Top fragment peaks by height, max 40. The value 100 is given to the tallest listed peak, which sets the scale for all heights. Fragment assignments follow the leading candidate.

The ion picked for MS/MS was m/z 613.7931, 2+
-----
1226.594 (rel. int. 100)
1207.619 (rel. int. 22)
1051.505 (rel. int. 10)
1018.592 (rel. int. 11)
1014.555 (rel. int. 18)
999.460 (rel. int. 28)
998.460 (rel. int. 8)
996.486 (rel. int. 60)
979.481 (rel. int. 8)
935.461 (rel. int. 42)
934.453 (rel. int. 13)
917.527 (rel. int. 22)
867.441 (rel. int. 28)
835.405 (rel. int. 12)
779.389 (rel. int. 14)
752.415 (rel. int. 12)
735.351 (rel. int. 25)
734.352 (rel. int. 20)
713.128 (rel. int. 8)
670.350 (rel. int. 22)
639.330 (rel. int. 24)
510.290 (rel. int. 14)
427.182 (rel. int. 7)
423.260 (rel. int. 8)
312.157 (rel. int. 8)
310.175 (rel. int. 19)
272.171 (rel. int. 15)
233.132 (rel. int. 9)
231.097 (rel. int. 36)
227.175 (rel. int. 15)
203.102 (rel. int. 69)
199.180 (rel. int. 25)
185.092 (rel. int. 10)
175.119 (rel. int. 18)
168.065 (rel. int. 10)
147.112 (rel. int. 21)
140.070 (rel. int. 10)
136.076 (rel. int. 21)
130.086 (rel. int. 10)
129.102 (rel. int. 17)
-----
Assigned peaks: a2 = 203.102, y8 = 996.486, b2 = 231.097, y7 = 867.441, y5 = 639.330, y1 = 147.112, imm. Y = 136.076, y2 = 310.175, y1-H2O = 129.102, y4 = 510.290, y6 = 752.415, y1-NH3 = 130.086, y3 = 423.260
Rank 1: TEEDIESLYK 99%
Mods: none; Share of listed intensity explained: 40%; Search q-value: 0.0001; Protein: Cyclic nucleotide-binding domain-containing protein (g.23208, A0A1B6ENL3); Residues: 91-100; Order not shown by the fragments: T1-E2

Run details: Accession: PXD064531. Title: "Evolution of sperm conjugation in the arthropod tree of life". Experimental condition: organism: Cuerna striata; material: spermatostyles (pooled from several males); extract: SDS-PAGE gel slice, in-gel tryptic digest; fraction: gel slice 3. Enzymatic digestion was performed using trypsin. Instrument | Orbitrap Fusion Lumos.